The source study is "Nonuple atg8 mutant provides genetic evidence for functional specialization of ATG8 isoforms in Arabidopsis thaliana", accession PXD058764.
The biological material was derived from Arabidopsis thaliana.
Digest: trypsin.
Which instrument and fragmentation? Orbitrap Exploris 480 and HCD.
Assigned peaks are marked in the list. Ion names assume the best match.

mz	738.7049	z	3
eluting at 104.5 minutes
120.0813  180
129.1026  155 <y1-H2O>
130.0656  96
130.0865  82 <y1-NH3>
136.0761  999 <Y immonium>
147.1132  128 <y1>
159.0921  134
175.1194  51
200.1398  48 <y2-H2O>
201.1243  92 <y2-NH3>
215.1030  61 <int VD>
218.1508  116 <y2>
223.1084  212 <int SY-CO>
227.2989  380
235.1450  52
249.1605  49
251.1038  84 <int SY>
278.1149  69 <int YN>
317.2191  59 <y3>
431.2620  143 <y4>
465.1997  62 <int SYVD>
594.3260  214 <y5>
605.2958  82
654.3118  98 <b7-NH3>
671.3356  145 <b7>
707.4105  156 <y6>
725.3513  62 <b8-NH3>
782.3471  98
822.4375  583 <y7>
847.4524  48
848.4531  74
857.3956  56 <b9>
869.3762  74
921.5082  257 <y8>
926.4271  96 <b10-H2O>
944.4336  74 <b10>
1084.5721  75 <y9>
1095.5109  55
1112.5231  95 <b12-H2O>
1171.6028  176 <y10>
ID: AGLSDNLADSVSYVDIYNVAK
Probability correct: 99%
Precursor mass error: +3.5 ppm | Matched intensity: 76% | Backbone bonds with an ion: 13 of 20 | Observed mass: 2213.093 Da